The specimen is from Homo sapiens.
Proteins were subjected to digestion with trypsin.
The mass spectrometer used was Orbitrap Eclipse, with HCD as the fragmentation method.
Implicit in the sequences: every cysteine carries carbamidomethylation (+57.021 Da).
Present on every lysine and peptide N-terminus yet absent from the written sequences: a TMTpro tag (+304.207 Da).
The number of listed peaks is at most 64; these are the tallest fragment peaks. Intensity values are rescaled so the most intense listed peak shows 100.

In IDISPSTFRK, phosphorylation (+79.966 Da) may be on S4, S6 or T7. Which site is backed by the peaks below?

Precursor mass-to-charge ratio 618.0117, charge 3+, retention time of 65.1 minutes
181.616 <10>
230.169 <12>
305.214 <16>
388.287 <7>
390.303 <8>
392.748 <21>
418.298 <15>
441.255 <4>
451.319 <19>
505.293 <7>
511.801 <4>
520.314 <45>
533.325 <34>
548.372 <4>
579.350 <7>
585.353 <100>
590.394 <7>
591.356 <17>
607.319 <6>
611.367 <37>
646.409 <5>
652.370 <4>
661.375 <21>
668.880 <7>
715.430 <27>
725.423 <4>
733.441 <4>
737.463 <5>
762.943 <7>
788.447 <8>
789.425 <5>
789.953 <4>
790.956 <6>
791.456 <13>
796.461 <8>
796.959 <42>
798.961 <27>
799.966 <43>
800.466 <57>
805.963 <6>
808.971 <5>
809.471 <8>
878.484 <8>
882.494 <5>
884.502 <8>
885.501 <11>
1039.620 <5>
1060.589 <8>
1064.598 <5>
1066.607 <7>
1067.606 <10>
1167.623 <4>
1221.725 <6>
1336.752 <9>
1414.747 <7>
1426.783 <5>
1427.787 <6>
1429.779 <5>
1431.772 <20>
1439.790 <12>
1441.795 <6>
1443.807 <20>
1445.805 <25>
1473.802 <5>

Position of the modification: S4. Written out: IDIS[Phospho]PSTFRK. y6^2+ at 520.314 and y6 at 1039.620: consistent with S4, not with S6. Supporting ion data: y6^2+ at 520.314 and y6 at 1039.620. Fit: S4, not T7.

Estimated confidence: secure, 99%
Peaks accounted for:
m/z 305.214: intact tag
m/z 390.303: a1
m/z 418.298: b1
m/z 451.319: y1
m/z 511.801: y6-17^2+
m/z 520.314: y6^2+
m/z 533.325: b2
m/z 585.353: prec-98^3+
m/z 590.394: y2-17
m/z 611.367: y8-98^2+
m/z 646.409: b3
m/z 652.370: b9-98^2+
m/z 668.880: y9-98^2+
m/z 715.430: b4-98
m/z 737.463: y3-17
m/z 1039.620: y6
m/z 1221.725: y8-98
m/z 1336.752: y9-98